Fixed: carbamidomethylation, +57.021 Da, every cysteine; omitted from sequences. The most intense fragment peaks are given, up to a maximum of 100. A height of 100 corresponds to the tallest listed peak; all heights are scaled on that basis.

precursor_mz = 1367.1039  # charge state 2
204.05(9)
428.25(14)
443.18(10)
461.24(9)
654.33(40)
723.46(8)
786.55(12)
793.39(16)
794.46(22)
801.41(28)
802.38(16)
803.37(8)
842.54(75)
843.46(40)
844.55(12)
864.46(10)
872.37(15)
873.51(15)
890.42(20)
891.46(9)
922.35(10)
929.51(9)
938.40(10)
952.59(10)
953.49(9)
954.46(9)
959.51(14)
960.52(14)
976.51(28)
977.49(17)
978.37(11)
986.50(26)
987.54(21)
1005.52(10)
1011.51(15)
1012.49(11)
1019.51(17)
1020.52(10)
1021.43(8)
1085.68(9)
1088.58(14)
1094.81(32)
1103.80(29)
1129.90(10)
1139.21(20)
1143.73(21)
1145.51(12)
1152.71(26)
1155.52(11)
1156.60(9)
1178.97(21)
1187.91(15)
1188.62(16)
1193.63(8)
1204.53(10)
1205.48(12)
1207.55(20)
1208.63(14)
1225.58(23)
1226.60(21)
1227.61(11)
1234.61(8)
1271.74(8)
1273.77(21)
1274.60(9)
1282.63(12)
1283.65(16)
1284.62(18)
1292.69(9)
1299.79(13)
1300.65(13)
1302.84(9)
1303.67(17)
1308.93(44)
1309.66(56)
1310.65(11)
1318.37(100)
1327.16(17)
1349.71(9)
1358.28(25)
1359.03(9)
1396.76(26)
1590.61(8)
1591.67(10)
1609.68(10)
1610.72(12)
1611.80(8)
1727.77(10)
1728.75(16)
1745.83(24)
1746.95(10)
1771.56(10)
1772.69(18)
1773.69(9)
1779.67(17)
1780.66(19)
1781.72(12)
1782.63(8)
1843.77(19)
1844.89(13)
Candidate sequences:
* GEGDAPFSEPGTTSTQR(+10.01)PSS(+79.97)PETATK(+8.01) (fairly high)
* GEGDAPFSEPGTTSTQR(+10.01)PS(+79.97)SPETATK(+8.01) (very low)
Too few site-determining ions to place the modification firmly.
Precursor error: -0.0 ppm | Intensity explained: 24% | From protein: Serine/arginine repetitive matrix protein 2 (SRRM2, Q9UQ35) | Species: Homo sapiens
Fragment ions, assuming the first: y4 = 428.25, y6 = 654.33, y7-H3PO4 = 723.46, b9-H2O = 872.37, b9 = 890.42, b9 iso1 = 891.46, a10 = 959.51, y9 = 1005.52, b12 = 1145.51, y21++ = 1152.71, y11-NH3 = 1282.63, y11 = 1299.79, y11 iso1 = 1300.65, y12-H3PO4 = 1302.84, prec-H3PO4++ = 1318.37, prec-H2O++ = 1358.28, b17 = 1728.75, y17-H3PO4 = 1745.83, y17 = 1843.77, y17 iso1 = 1844.89

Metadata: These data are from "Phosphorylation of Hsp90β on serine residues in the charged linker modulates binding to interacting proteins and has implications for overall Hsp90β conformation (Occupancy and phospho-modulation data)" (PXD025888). Species of origin: Homo sapiens. The mass spectrometer was Orbitrap Fusion. Fragment m/z values are accurate only to about 0.5.